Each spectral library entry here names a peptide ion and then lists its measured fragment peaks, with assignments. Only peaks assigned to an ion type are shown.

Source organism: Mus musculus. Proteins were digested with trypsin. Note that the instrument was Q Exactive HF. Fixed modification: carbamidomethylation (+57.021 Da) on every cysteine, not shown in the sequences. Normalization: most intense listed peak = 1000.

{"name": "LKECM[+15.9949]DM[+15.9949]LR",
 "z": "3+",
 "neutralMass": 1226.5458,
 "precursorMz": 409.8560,
 "ms2": {"102.056": [344, "Imm-E"],"112.087": [112, "Imm-R-NH3"],"175.119": [938, "y1+"],"242.187": [167, "b2+"],"257.125": [189, "b4-H2O++"],"288.203": [380, "y2+"],"371.240": [334, "y3-CH4SO+"],"388.525": [71, "precursor-CH4SO+++"],"435.239": [246, "y3+"],"486.268": [347, "y4-CH4SO+"],"550.262": [229, "y4+"],"793.323": [156, "b6+"],"1050.472": [1000, "y8-CH4SO+"],"1114.468": [675, "y8+"]}}
Match probability: 99%